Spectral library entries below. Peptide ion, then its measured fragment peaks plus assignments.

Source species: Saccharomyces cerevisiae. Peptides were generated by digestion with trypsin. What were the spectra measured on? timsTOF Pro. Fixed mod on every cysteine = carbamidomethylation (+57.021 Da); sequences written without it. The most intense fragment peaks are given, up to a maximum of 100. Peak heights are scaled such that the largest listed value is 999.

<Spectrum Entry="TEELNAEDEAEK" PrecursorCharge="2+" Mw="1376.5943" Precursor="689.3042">
<mass_to_charge>203.099 215.138 225.124 231.086 231.095 241.137 258.140 259.093 268.129 272.123 283.141 299.171 314.110 338.185 342.129 347.192 355.174 360.138 372.176 375.243 377.158 389.144 427.144 440.212 445.229 453.193 455.216 457.152 458.157 458.221 466.224 473.222 474.183 475.158 476.231 501.217 506.622 519.302 522.219 533.987 539.239 542.170 542.259 553.248 559.273 565.238 567.248 570.241 573.258 574.676 582.270 583.149 586.259 587.267 591.259 598.747 601.246 601.630 602.321 602.772 607.769 623.272 624.754 636.765 638.775 640.293 641.258 649.321 649.776 654.309 655.280 657.335 658.300 662.293 662.781 668.267 672.285 679.251 681.731 682.884 693.646 702.296 716.340 720.305 721.295 735.250 791.339 837.314 888.355 888.378 896.361 905.384 918.353 969.352 1018.465 1019.405 1112.481 1146.505 1359.578 1377.603</mass_to_charge>
<rel>60 21 20 59 125 20 36 26 28 20 36 15 21 16 93 31 21 411 38 19 20 25 29 37 25 20 19 14 20 18 22 179 22 14 76 16 20 29 20 16 25 14 16 14 19 20 17 68 18 17 45 17 16 111 148 17 16 24 18 31 19 18 24 18 72 19 50 29 14 14 15 14 105 14 14 16 34 16 19 20 14 62 24 175 34 16 288 25 33 28 15 448 15 23 165 21 44 97 392 999</rel>
<annotation>"a2+" "" "" "" "b2+" "" "y2-H2O+" "EE internal" "" "" "" "LNA internal" "" "" "b3-H2O+" "y3+" "" "b3+" "EEL internal" "" "" "" "" "" "a4+" "y8++" "b4-H2O+" "" "" "y4-H2O+" "" "b4+" "" "" "y4+" "y9-NH3++" "" "" "" "" "" "" "" "" "a5+" "" "" "b5-NH3+" "y5-H2O+" "" "" "" "" "b5+" "y5+" "" "" "" "" "" "" "" "" "" "y11++" "b6-H2O+" "" "" "" "" "" "" "b6+" "" "" "" "" "" "" "" "" "y6-H2O+" "" "y6+" "" "" "y7+" "" "y8-NH3+" "" "" "y8+" "" "" "y9+" "" "" "" "" "prec+"</annotation>
</Spectrum>
Confidence in the match: 99%

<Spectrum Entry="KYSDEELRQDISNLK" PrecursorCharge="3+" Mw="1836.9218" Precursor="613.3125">
<mass_to_charge>275.154 293.173 315.165 374.239 451.231 489.181 535.304 543.820 564.268 573.940 574.355 575.616 579.144 582.782 591.221 601.308 601.968 604.727 607.309 607.972 632.796 634.886 645.260 668.794 672.857 724.348 730.371 732.011 752.300 767.363 786.917 801.401 837.900 856.919 910.353 974.427 1088.515 1225.456 1546.770 1560.701 1691.837 1708.832 1837.925 1840.934</mass_to_charge>
<rel>18 15 15 11 11 20 14 23 16 14 17 30 12 11 39 17 21 11 41 121 24 13 11 10 16 13 21 12 28 10 13 12 19 12 15 11 12 68 217 31 68 149 999 126</rel>
<annotation>"" "" "ISN internal" "y3+" "" "" "y9-NH3++" "y9++" "" "" "y5+" "" "" "" "" "" "" "" "prec-H2O+++" "" "b10++" "" "" "" "y11++" "b12-NH3++" "y12++" "" "b6+" "" "" "" "b14-NH3++" "" "" "" "" "" "y13+" "b13-H2O+" "b14+" "" "prec+" ""</annotation>
</Spectrum>
Confidence in the match: 99%